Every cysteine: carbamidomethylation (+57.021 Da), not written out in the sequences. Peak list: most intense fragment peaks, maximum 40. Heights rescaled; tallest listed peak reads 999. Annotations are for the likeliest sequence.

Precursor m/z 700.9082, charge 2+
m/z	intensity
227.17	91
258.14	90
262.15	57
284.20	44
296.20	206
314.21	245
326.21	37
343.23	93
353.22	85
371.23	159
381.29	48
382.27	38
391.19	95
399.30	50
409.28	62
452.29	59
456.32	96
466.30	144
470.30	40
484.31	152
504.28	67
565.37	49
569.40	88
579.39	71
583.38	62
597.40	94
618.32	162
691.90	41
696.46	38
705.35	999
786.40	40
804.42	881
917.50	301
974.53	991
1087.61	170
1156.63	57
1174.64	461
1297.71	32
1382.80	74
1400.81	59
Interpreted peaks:
227.17 → b2
258.14 → internal SLG
262.15 → y2
284.20 → internal LGL
296.20 → b3-H2O
314.21 → b3
371.23 → internal LSLG
391.19 → y3
409.28 → b4-H2O
456.32 → a5
466.30 → b5-H2O
484.31 → b5
504.28 → y4
569.40 → a6
579.39 → b6-H2O
597.40 → b6
618.32 → y5
691.90 → precursor-H2O++
696.46 → b7
705.35 → y6
804.42 → y7
917.50 → y8
974.53 → y9
1087.61 → y10
1156.63 → y11-H2O
1174.64 → y11
1400.81 → precursor
Interpretation: LLSLGLVSNIESR
Estimated probability: 99%
Competing matches: nothing close
Modified residues: none
Theoretical neutral mass: 1399.8035 Da
Intensity explained: 89%
Backbone bonds with an ion: 10 of 12
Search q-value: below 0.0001
Organism: Caulobacter vibrioides
Measured neutral mass: 1399.802 Da
Order not shown by the fragments: S12-R13

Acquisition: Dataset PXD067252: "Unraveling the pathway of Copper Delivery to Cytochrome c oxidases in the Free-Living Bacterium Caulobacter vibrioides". This one is from Caulobacter vibrioides NA1000. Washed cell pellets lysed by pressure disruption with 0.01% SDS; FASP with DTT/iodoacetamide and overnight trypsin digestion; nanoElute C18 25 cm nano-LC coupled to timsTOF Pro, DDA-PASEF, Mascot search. Sample details: strain: NA1000; material: whole cells. Digestion of the proteins employed trypsin. Measurements were performed with timsTOF Pro as the instrument.